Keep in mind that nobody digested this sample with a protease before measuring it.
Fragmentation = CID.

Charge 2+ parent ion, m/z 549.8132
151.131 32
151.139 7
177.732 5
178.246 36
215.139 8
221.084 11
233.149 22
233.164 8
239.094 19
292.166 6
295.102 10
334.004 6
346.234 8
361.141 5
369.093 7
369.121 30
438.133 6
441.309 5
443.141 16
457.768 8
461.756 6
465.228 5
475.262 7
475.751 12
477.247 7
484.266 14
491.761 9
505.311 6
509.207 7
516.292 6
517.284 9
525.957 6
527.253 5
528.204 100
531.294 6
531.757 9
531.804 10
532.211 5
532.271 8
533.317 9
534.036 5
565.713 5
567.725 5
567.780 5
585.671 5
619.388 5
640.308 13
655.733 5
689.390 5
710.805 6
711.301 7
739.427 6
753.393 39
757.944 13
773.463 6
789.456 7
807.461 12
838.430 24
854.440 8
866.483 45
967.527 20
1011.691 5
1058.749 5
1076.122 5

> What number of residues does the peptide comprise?
Peptide length = 9 residues.

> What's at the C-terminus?
Residue: leucine or isoleucine (L/I).

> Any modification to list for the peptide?
None.

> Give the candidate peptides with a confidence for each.
YKGQYILTL 0.99

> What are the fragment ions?
215.14 = y(2)-H2O | 233.15 = y(2) | 292.17 = b(2) | 346.23 = y(3) | 441.31 = y(4)-H2O | 475.26 = b(8)-H2O²⁺ | 475.75 = b(8)-NH3²⁺ | 477.25 = b(4) | 484.27 = b(8)²⁺ | 640.31 = b(5) | 753.39 = b(6) | 789.46 = y(7)-H2O | 807.46 = y(7) | 866.48 = b(7) | 967.53 = b(8)